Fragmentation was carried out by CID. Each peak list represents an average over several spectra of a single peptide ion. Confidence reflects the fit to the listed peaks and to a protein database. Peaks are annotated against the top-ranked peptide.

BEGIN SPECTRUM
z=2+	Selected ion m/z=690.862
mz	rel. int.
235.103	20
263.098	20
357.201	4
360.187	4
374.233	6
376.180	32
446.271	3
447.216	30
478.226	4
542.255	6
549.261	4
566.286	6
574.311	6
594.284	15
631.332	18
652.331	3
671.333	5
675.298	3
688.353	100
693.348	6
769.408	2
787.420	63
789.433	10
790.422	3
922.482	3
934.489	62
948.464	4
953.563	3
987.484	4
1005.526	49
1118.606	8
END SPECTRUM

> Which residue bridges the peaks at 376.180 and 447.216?
A difference of 71.036 is observed; it matches alanine (A), residue mass 71.037.

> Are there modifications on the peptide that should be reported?
None to report.

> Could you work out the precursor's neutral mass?
It comes to 1379.709 Da, via (m/z − 1.00728) × 2.

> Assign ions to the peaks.
y3 +NLK 374.23, y5 +EA 574.31, y6 +G 631.33, y7 +G 688.35, y8 +V 787.42, y9 +F 934.49, y10 +A 1005.53, y11 +L 1118.61, b2 +DF 263.10, b3 +L 376.18, b4 +A 447.22, b5 +F 594.28, b6 +V 693.35, y7-NH3 671.33, y8-H2O 769.41, a2 235.10, a5 566.29

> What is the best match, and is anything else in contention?
  DFLAFVGGEANLK: 0.99